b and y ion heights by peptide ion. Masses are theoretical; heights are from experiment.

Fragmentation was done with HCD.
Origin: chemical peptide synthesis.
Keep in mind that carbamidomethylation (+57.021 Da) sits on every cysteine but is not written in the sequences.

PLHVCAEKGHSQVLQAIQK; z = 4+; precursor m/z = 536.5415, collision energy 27
<peaks>
147.1128 15 "y1"
211.1441 16 "b2"
275.1714 11 "y2"
294.1792 3 "y5²⁺"
304.1547 5 "b5²⁺"
339.6732 3 "b6²⁺"
348.2030 9 "b3"
350.7213 7 "y6²⁺"
388.2554 7 "y3"
406.2012 7 "b11³⁺"
448.8874 44 "b12³⁺"
459.2926 19 "y4"
481.9102 46 "b13³⁺"
507.8008 4 "y9²⁺"
519.6049 13 "b14³⁺"
562.2911 17 "b15³⁺"
565.2822 15 "b10²⁺"
566.2982 8 "y15³⁺"
585.9702 12 "b16³⁺"
587.3511 44 "y5"
599.3210 18 "y16³⁺"
604.8409 4 "y11²⁺"
608.7982 8 "b11²⁺"
645.0073 100 "y17³⁺"
668.8884 6 "y12²⁺"
672.8275 22 "b12²⁺"
682.7020 28 "y18³⁺"
700.4352 39 "y6"
722.3617 23 "b13²⁺"
768.9283 6 "y14²⁺"
778.9037 11 "b14²⁺"
799.5036 19 "y7"
807.3818 3 "b7"
842.9330 6 "b15²⁺"
848.9436 6 "y15²⁺"
878.4516 13 "b16²⁺"
934.9936 4 "b17²⁺"
</peaks>

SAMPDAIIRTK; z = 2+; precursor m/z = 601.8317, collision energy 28
<peaks>
147.1128 6 "y1"
159.0764 10 "b2"
248.1605 6 "y2"
290.1169 5 "b3"
351.2371 1 "y6²⁺"
387.1697 1 "b4"
404.2616 5 "y3"
408.7505 2 "y7²⁺"
457.2769 100 "y8²⁺"
517.3456 10 "y4"
522.7972 32 "y9²⁺"
558.3157 2 "y10²⁺"
573.2337 1 "b6"
630.4297 7 "y5"
686.3178 1 "b7"
701.4669 17 "y6"
816.4938 13 "y7"
913.5466 75 "y8"
955.5030 1 "b9"
1044.5870 3 "y9"
1056.5507 1 "b10"
</peaks>

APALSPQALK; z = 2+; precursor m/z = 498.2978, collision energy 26
<peaks>
147.1128 4 "y1"
169.0972 29 "b2"
240.1343 18 "b3"
260.1969 2 "y2"
331.2340 2 "y3"
353.2183 8 "b4"
378.7343 1 "y7²⁺"
414.2529 1 "y8²⁺"
440.2504 4 "b5"
459.2926 1 "y4"
462.7793 100 "y9²⁺"
556.3453 17 "y5"
643.3774 38 "y6"
665.3617 1 "b7"
736.3988 2 "b8"
756.4614 29 "y7"
827.4985 45 "y8"
849.4828 1 "b9"
924.5513 4 "y9"
</peaks>

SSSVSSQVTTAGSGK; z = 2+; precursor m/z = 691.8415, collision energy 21
<peaks>
291.1663 22 "y3"
348.1878 48 "y4"
361.1718 20 "b4"
419.2249 34 "y5"
448.2038 18 "b5"
520.2725 37 "y6"
621.3203 100 "y7"
663.2944 34 "b7"
720.3887 60 "y8"
762.3629 48 "b8"
848.4472 36 "y9"
935.4792 73 "y10"
1022.5113 43 "y11"
1035.4952 22 "b11"
</peaks>

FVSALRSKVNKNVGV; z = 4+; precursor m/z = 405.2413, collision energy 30
<peaks>
118.0863 40 "y1"
175.1077 30 "y2"
247.1441 7 "b2"
428.9297 6 "y12³⁺"
429.2638 10 "y8²⁺"
457.9404 100 "y13³⁺"
490.9632 34 "y14³⁺"
607.3724 61 "y11²⁺"
630.3569 12 "y6"
642.8909 24 "y12²⁺"
686.4070 77 "y13²⁺"
729.4254 7 "y7"
</peaks>

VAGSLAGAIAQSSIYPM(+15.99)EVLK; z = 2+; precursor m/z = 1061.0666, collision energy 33
<peaks>
147.1128 12 "y1"
171.1128 8 "b2"
228.1343 16 "b3"
260.1969 9 "y2"
315.1663 19 "b4"
627.3461 26 "b8"
732.3961 100 "y6"
740.4301 9 "b9"
811.4672 10 "b10"
895.4594 41 "y7"
1008.5435 9 "y8"
1095.5754 27 "y9"
1182.6075 17 "y10"
1310.6660 11 "y11"
1381.7031 34 "y12"
1622.8458 16 "y15"
</peaks>

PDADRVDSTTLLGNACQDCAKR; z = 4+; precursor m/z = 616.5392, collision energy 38
<peaks>
175.1190 89 "y1"
213.0870 44 "b2"
267.6445 10 "y4²⁺"
284.1241 12 "b3"
303.2139 23 "y2"
325.1580 5 "y5²⁺"
374.2510 20 "y3"
385.1774 35 "b7²⁺"
399.1510 5 "b4"
428.6934 10 "b8²⁺"
469.2026 41 "y7²⁺"
479.2173 24 "b9²⁺"
504.7211 39 "y8²⁺"
529.7411 38 "b10²⁺"
534.2817 82 "y4"
555.2521 8 "b5"
561.7426 27 "y9²⁺"
586.2831 14 "b11²⁺"
590.2533 69 "y10²⁺"
646.7953 39 "y11²⁺"
649.3086 100 "y5"
654.3206 8 "b6"
703.3374 10 "y12²⁺"
727.3443 15 "y19³⁺"
769.3475 37 "b7"
777.3672 99 "y6"
789.3656 7 "y21³⁺"
856.3795 16 "b8"
937.3978 99 "y7"
957.4272 17 "b9"
1008.4349 40 "y8"
1058.4749 39 "b10"
1122.4779 14 "y9"
1171.5590 29 "b11"
1179.4994 51 "y10"
1292.5834 13 "y11"
</peaks>